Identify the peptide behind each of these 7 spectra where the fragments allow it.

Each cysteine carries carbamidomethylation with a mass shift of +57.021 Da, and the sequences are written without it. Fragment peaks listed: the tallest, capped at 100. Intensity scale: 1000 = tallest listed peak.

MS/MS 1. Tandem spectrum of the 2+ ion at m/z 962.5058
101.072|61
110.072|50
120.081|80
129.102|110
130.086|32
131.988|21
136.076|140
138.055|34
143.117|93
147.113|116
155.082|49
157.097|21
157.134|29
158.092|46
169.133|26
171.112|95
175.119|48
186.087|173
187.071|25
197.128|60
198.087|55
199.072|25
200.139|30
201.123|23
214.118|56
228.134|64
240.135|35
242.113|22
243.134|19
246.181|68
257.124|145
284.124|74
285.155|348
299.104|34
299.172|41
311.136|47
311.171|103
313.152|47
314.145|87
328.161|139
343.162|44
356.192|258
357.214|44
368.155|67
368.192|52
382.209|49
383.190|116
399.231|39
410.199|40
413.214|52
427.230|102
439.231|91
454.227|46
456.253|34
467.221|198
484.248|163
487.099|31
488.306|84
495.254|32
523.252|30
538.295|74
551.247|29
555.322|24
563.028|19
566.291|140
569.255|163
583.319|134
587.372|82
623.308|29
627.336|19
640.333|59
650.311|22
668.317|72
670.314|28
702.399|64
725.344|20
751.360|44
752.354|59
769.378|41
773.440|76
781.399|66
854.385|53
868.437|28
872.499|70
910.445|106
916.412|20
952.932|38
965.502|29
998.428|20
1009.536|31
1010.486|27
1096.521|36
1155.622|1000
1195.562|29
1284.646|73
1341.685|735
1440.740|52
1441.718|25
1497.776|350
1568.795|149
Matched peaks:
  147.113 y1
  246.181 y2
  488.306 y4
  587.372 y5
  702.399 y6
  773.440 y7
  872.499 y8
  1155.622 y11
  1284.646 y12
  1341.685 y13
  1440.740 y14
  1497.776 y15
  1568.795 y16
  171.112 b2
  285.155 b3
  356.192 b4
  427.230 b5
  484.248 b6
  583.319 b7
  640.333 b8
  769.378 b9
  129.102 y1-H2O
  130.086 y1-NH3
  357.214 y3-H2O
  868.437 y18-H2O^2
  410.199 b5-NH3
  467.221 b6-NH3
  566.291 b7-NH3
  623.308 b8-NH3
  751.360 b9-H2O
  752.354 b9-NH3
  143.117 a2
  399.231 a5
  456.253 a6
  555.322 a7
  155.082 int(PG)
  157.097 int(GV)
  158.092 int(NA-CO)
  186.087 int(NA)
  187.071 int(GE)
  214.118 int(VN)
  228.134 int(AGV)
  243.134 int(IE)
  257.124 int(NAA)
  284.124 int(GEP)
  299.172 int(AAGV)
  314.145 int(NAAG)
  343.162 int(GVGE)
  383.190 int(VGEP)
  454.227 int(PGEVA)
  569.255 int(PGEVAD)
Peptide matches: {"AVNAAGVGEPGEVADVIEVK": 0.99}
PTMs: none; Precursor error: +1.1 ppm

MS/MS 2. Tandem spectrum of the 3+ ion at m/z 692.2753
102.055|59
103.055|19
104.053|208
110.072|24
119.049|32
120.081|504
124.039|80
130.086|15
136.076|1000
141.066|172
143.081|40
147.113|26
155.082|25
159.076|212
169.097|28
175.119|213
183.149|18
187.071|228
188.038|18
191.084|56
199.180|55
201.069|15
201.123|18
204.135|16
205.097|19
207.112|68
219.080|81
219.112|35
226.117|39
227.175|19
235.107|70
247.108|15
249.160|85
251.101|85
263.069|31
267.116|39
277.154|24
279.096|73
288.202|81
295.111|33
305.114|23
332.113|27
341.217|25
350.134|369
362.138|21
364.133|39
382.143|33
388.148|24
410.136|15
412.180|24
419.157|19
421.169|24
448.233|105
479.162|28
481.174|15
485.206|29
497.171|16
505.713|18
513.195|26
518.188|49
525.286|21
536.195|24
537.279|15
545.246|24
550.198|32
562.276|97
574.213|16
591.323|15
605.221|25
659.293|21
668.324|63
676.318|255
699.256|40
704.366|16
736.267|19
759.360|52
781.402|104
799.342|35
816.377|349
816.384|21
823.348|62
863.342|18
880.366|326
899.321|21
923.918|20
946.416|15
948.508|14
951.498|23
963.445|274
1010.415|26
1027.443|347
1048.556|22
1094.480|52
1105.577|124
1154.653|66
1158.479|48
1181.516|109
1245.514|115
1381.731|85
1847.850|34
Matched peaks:
  175.119 y1
  288.202 y2
  448.233 y3
  562.276 y4
  676.318 y5
  823.348 y6
  412.180 y6^2
  880.366 y7
  1027.443 y8
  1158.479 y9
  1245.514 y10
  863.342 y14^2
  187.071 b2
  350.134 b3
  421.169 b4
  536.195 b5
  699.256 b6
  545.246 y4-NH3
  659.293 y5-NH3
  759.360 y6-CH4SO
  816.377 y7-CH4SO
  963.445 y8-CH4SO
  1010.415 y8-NH3
  505.713 y8-NH3^2
  1094.480 y9-CH4SO
  1181.516 y10-CH4SO
  518.188 b5-H2O
  899.321 b8-H2O
  159.076 a2
  191.084 int(MS-CO)
  201.069 int(MS-H2O)
  205.097 int(FG)
  207.112 int(YA-CO)
  219.080 int(MS)
  235.107 int(YA)
  251.101 int(DY-CO)
  267.116 int(YM-CO)
  279.096 int(DY)
  295.111 int(YM)
  364.133 int(YMS-H2O)
  382.143 int(YMS)
  410.136 int(DYM)
  481.174 int(ADYM)
  497.171 int(DYMS)
  513.195 int(YADY)
  102.055 E immonium
  104.053 M immonium
  120.081 F immonium
  136.076 Y immonium
Peptide matches: {"GEYADYMSMFGM(+15.99)NNCIR": 0.99}
PTMs: oxidation on M12; Precursor error: -0.6 ppm

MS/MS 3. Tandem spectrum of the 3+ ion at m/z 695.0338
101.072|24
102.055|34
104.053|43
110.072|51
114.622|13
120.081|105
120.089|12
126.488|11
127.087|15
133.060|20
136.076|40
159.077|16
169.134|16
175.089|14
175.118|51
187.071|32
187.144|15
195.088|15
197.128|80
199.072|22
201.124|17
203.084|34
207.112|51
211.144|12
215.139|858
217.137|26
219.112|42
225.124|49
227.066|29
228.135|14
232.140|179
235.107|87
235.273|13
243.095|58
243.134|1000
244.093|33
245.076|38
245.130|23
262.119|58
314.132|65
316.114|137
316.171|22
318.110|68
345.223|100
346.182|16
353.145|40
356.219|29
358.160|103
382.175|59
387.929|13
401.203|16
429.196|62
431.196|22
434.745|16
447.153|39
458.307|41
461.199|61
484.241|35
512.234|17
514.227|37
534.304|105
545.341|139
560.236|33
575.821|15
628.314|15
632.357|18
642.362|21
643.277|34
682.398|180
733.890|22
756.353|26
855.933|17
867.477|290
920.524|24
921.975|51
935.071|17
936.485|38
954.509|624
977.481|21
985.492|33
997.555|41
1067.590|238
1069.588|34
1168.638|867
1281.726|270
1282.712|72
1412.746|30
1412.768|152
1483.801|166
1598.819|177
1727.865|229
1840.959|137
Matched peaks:
  175.118 y1
  232.140 y2
  345.223 y3
  458.307 y4
  545.341 y5
  682.398 y6
  867.477 y8
  954.509 y9
  1067.590 y10
  534.304 y10^2
  1168.638 y11
  1281.726 y12
  1412.768 y13
  1483.801 y14
  1598.819 y15
  1727.865 y16
  1840.959 y17
  985.492 y18^2
  243.134 b2
  356.219 b3
  575.821 y11-H2O^2
  632.357 y12-H2O^2
  733.890 y14-NH3^2
  855.933 y16-NH3^2
  225.124 b2-H2O
  215.139 a2
  159.077 int(DA-CO)
  175.089 int(AM-CO)
  187.071 int(DA)
  201.124 int(LS)
  203.084 int(AM)
  217.137 int(ML-CO)
  227.066 int(ED-H2O)
  245.076 int(ED)
  245.130 int(ML)
  316.114 int(EDA)
  318.110 int(DAM)
  358.160 int(IED)
  429.196 int(IEDA)
  431.196 int(DAML)
  447.153 int(EDAM)
  101.072 Q immonium
  102.055 E immonium
  104.053 M immonium
  110.072 H immonium
Peptide matches: {"IEIEDAMLTLSGQHSIIGR": 0.99}
PTMs: none; Precursor error: +0.8 ppm

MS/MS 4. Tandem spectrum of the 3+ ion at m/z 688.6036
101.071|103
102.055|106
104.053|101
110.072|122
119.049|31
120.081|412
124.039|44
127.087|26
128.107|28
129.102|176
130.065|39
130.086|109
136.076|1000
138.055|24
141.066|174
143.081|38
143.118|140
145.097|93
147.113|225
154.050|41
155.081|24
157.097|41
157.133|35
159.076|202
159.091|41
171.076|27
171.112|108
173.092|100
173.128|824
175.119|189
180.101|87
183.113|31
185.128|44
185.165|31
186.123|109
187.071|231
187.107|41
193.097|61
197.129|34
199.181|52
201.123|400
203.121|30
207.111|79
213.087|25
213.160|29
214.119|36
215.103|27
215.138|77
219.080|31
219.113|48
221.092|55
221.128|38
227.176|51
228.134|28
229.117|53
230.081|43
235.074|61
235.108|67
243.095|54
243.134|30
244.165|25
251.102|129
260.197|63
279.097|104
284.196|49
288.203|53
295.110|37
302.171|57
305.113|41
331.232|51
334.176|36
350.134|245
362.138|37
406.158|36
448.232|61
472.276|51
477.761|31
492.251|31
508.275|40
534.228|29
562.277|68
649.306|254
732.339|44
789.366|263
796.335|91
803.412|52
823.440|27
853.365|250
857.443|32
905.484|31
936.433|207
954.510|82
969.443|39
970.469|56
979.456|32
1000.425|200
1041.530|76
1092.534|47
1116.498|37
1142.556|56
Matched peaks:
  175.119 y1
  288.203 y2
  448.232 y3
  562.277 y4
  649.306 y5
  796.335 y6
  853.365 y7
  1000.425 y8
  187.071 b2
  350.134 b3
  789.366 y7-CH4SO
  936.433 y8-CH4SO
  159.076 a2
  102.055 E immonium
  104.053 M immonium
  120.081 F immonium
  136.076 Y immonium
Peptide matches: {"GEYADYMSM(+15.99)FGM(+15.99)SNCIR": 0.65, "GEYADYM(+15.99)SMFGM(+15.99)SNCIR": 0.35}
These differ only in where the modification sits.

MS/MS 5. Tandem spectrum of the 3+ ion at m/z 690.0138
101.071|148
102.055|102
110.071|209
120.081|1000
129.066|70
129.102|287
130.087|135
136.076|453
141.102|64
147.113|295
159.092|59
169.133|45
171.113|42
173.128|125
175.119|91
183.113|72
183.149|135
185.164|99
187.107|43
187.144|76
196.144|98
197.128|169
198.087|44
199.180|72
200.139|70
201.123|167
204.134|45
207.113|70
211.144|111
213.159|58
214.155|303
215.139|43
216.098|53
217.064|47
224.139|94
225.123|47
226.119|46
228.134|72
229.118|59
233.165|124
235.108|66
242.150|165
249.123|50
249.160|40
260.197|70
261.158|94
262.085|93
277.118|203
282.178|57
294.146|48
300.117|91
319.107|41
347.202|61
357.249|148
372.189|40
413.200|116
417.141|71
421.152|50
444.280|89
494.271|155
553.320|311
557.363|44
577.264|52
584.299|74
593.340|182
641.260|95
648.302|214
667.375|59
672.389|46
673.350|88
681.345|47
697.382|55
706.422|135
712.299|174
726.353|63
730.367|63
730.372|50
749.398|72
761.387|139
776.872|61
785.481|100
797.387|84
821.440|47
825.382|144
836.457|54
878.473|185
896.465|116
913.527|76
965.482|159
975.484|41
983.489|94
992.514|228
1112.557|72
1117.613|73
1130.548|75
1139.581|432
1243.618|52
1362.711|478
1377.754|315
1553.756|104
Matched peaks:
  147.113 y1
  294.146 y2
  641.260 y5
  712.299 y6
  825.382 y7
  413.200 y7^2
  261.158 b2
  726.353 b6
  797.387 b7
  896.465 b8
  983.489 b9
  1130.548 b10
  1243.618 b11
  129.102 y1-H2O
  130.087 y1-NH3
  277.118 y2-NH3
  577.264 y5-CH4SO
  648.302 y6-CH4SO
  761.387 y7-CH4SO
  965.482 b9-H2O
  1112.557 b10-H2O
  233.165 a2
  101.071 Q immonium
  102.055 E immonium
  110.071 H immonium
  120.081 F immonium
Peptide matches: {"FIAEHQAVSFLLAEM(+15.99)AM(+15.99)K": 0.99}
PTMs: oxidation on M15 and oxidation on M17; Precursor error: +1.3 ppm

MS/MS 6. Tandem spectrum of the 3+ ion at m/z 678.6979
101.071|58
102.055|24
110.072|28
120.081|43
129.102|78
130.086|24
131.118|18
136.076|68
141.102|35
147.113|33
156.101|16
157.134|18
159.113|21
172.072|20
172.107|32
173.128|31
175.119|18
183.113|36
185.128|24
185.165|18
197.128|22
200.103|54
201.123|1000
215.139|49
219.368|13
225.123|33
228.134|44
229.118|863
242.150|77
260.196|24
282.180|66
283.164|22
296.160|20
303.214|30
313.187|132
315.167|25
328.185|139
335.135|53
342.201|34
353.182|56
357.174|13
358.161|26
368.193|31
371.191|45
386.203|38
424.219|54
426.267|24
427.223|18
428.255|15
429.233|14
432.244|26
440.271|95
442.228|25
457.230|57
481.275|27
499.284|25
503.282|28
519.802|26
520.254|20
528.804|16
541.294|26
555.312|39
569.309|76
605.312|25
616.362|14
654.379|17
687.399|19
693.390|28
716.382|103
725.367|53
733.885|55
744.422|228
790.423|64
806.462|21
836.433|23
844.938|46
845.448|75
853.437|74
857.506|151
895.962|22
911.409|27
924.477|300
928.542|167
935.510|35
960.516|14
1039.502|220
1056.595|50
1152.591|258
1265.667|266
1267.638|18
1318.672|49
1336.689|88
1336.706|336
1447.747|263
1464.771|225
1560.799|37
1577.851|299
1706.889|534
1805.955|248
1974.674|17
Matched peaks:
  147.113 y1
  303.214 y2
  440.271 y3
  569.309 y4
  716.382 y5
  853.437 y6
  427.223 y6^2
  924.477 y7
  1039.502 y8
  520.254 y8^2
  1152.591 y9
  1265.667 y10
  1336.706 y11
  1464.771 y12
  1577.851 y13
  1706.889 y14
  1805.955 y15
  229.118 b2
  328.185 b3
  457.230 b4
  129.102 y1-H2O
  130.086 y1-NH3
  844.938 y14-H2O^2
  1447.747 b13-H2O
  201.123 a2
  429.233 a4
  157.134 int(AL-CO)
  172.107 int(QA-CO)
  185.128 int(AL)
  200.103 int(QA)
  242.150 int(LQ)
  313.187 int(LQA)
  342.201 int(LVE)
  353.182 int(ELQ-H2O)
  371.191 int(ELQ)
  426.267 int(LQAL)
  442.228 int(ELQA)
  101.071 Q immonium
  102.055 E immonium
  110.072 H immonium
  120.081 F immonium
Peptide matches: {"DLVELQALIDAHFEHRK": 0.99}
PTMs: none; Precursor error: +1.2 ppm

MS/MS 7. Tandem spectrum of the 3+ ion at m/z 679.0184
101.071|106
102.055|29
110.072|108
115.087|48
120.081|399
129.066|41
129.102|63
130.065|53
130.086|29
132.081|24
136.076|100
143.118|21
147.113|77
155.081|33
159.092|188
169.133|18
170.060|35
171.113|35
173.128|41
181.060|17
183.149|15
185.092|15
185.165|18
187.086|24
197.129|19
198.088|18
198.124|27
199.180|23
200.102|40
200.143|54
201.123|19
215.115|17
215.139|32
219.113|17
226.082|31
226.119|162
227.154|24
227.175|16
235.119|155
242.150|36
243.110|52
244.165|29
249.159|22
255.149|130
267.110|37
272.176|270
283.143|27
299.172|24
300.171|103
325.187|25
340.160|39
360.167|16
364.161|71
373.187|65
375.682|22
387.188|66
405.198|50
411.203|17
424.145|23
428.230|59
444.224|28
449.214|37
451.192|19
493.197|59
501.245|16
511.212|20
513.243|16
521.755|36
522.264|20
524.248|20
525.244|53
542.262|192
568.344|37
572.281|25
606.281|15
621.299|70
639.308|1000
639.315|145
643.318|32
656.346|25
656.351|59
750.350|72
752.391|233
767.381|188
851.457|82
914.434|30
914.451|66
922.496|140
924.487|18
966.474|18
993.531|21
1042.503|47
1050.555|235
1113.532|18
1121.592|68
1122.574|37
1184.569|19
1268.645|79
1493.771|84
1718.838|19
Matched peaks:
  147.113 y1
  405.198 y3
  639.308 y5
  752.391 y6
  851.457 y7
  922.496 y8
  993.531 y9
  1050.555 y10
  1121.592 y11
  1268.645 y12
  300.171 b2
  428.230 b3
  542.262 b4
  639.315 b5
  767.381 b6
  914.451 b7
  1042.503 b9
  1113.532 b10
  1184.569 b11
  1493.771 b14
  129.102 y1-H2O
  130.086 y1-NH3
  387.188 y3-H2O
  524.248 y4-H2O
  621.299 y5-H2O
  1718.838 y16-NH3
  411.203 b3-NH3
  525.244 b4-NH3
  750.350 b6-NH3
  272.176 a2
  129.066 int(AG)
  143.118 int(AV-CO)
  171.113 int(AV)
  198.124 int(PQ-CO)
  200.102 int(AGA)
  219.113 int(FA)
  226.119 int(PQ)
  235.119 int(PH)
  242.150 int(LQ)
  299.172 int(GAAV)
  340.160 int(QNP)
  364.161 int(PHE)
  373.187 int(PQF)
  444.224 int(PQFA)
  501.245 int(PQFAG)
  572.281 int(PQFAGA)
  101.071 Q immonium
  102.055 E immonium
  110.072 H immonium
  120.081 F immonium
  159.092 W immonium
Peptide matches: {"WLQNPQFAGAAVIPHEEK": 0.99}
PTMs: none; Precursor error: +0.5 ppm

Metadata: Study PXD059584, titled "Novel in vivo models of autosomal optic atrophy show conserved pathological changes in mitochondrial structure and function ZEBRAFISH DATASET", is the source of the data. Species of origin: Danio rerio. The study tests how loss of Opa1, the gene behind autosomal optic atrophy, affects mitochondrial proteins in vivo, using zebrafish opa1 crispant larvae. Heads of opa1 crispant and buffer-injected control larvae at about 123 hours post fertilisation were compared by label-free proteomics. Experimental condition: material: larval heads. Cleavage enzyme: trypsin. Instrument of acquisition: Q Exactive. These are deconvoluted peaks, so an ion of higher charge, the precursor included, can appear at its 1+ m/z.